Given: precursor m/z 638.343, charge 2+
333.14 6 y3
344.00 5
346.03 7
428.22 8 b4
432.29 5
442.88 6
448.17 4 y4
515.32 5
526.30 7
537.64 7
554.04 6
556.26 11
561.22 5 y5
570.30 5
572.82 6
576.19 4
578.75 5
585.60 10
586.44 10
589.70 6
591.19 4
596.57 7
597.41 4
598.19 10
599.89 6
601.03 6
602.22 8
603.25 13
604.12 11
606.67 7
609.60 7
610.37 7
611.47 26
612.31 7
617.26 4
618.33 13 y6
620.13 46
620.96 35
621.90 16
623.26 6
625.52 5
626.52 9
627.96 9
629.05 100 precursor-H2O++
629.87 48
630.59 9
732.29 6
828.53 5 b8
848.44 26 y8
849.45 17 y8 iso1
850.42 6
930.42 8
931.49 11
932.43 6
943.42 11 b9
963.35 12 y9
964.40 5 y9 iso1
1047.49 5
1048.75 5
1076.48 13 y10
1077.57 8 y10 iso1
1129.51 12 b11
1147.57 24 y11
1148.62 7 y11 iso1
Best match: KALDTEGIDSVK, probability 99%
Modified residues: none; Calculated monoisotopic mass: 1274.6718 Da; Bonds covered: 9 of 11; Order not shown by the fragments: T5-E6, S10-V11

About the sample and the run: Cleavage enzyme: trypsin. Fragmentation used: CID. Fragment tolerance: 0.5 m/z.